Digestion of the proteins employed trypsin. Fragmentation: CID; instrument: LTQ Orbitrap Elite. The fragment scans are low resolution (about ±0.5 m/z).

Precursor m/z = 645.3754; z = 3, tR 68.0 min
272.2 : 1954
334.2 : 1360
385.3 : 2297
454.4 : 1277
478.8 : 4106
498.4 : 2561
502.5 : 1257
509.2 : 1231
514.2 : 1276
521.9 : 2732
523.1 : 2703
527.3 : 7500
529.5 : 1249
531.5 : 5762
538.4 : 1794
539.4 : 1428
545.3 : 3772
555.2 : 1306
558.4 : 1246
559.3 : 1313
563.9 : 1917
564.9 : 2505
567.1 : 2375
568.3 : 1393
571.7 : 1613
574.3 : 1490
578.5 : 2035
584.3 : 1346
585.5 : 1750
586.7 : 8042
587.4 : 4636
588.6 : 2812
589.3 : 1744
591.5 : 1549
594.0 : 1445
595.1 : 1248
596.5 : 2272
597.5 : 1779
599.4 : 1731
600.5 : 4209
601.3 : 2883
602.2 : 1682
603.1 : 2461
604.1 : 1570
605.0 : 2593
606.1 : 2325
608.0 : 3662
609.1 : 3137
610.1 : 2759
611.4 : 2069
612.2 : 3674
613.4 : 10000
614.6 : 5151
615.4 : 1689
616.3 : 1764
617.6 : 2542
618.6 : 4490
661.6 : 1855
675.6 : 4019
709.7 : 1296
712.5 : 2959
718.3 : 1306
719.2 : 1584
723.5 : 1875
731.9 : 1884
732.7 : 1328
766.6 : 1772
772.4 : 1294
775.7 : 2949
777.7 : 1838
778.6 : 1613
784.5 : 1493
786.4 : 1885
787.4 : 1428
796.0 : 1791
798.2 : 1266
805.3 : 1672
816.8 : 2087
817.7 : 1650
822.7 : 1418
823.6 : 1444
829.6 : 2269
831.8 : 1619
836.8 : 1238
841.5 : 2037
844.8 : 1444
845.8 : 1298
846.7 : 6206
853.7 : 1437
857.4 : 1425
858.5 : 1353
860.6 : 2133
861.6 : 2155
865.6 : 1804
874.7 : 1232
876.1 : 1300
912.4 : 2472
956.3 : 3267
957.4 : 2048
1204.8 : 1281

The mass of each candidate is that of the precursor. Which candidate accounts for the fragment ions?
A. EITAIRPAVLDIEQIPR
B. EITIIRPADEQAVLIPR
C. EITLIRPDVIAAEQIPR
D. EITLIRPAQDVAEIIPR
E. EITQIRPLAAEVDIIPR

E - EITQIRPLAAEVDIIPR.

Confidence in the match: 99%
Interpreted peaks: 272.2 (y2), 385.3 (y3), 498.4 (y4), 585.5 (b5), 612.2 (b11^2), 613.4 (y5), 661.6 (b12^2), 675.6 (y12^2), 712.5 (y6), 719.2 (b13^2), 731.9 (y13^2), 775.7 (b14^2), 796.0 (y14^2), 841.5 (y7), 846.7 (y15^2), 912.4 (y8)